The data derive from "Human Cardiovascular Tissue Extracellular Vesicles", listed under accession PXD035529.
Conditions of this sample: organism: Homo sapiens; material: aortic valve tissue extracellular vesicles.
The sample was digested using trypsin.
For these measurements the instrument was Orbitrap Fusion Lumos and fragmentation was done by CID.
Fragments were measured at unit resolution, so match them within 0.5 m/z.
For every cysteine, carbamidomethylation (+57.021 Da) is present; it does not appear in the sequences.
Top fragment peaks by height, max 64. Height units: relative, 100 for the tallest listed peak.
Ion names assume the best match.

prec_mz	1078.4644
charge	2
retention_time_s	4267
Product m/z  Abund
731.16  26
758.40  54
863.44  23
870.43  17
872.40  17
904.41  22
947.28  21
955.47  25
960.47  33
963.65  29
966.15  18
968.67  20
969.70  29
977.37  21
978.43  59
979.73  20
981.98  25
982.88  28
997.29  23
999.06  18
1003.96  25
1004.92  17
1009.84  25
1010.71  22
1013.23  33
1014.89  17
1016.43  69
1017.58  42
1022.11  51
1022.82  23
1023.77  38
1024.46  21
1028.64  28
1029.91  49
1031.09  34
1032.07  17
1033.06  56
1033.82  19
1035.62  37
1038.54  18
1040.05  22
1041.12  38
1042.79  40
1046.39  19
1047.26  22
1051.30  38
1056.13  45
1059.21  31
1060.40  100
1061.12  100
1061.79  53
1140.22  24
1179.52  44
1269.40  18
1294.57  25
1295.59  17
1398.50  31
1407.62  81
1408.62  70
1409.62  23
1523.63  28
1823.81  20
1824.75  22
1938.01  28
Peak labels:
| m/z | ion |
|---|---|
| 731.16 | y(7)-H2O |
| 758.40 | b(7) |
| 870.43 | b(8)-NH3 |
| 977.37 | y(9) |
| 1016.43 | b(9) |
| 1017.58 | b(9) M+1 |
| 1179.52 | b(10) |
| 1269.40 | y(11) |
| 1294.57 | b(11) |
| 1295.59 | b(11) M+1 |
| 1398.50 | y(12) |
| 1407.62 | b(12) |
| 1408.62 | b(12) M+1 |
| 1823.81 | b(16) |
| 1824.75 | b(16) M+1 |
Best hit: VWTSGQVEEYDLDADDINS
Probability correct: 0.85
Other possibilities: another sequence or form 0.15
Calculated monoisotopic mass: 2154.9229 Da | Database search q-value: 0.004 | From protein: Aquaporin-1 (AQP1, P29972) | Residues: 244-262 | Organism: Homo sapiens | Precursor neutral mass: 2154.914 Da | Order not fixed by the main ion series: V1-V7, D13-D16, I17-S19